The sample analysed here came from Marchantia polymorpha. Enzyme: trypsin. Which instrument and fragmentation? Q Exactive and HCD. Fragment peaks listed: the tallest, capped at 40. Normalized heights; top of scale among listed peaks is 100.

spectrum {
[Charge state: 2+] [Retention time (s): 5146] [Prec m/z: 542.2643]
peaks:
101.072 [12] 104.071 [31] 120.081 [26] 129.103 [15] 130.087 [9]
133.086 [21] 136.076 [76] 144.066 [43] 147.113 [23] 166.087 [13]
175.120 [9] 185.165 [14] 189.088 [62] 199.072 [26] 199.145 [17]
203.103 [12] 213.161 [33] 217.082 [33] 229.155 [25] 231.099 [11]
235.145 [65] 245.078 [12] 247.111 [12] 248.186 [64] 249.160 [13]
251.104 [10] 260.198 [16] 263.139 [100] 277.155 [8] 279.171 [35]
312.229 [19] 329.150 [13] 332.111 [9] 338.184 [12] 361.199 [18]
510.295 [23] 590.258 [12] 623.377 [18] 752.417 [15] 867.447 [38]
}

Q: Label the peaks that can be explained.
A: 129.103 y1-H2O, 130.087 y1-NH3, 136.076 imm(Y), 147.113 y1, 189.088 a2, 199.072 b2-H2O, 217.082 b2, 260.198 y2, 332.111 b3, 510.295 y4, 623.377 y5, 752.417 y6, 867.447 y7

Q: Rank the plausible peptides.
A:
* DTDELSYLK, probability 0.99

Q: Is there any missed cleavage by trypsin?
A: No, none.

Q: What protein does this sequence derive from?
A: LNS2/PITP domain-containing protein (AXG93_4139s1030, A0A176VPL7), residues 858 to 866 (other genes whose proteins hold it: 1).

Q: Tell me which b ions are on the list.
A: b2 and b3.

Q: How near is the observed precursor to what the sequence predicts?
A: From the calculated m/z, 542.2639, an error of +0.8 ppm follows.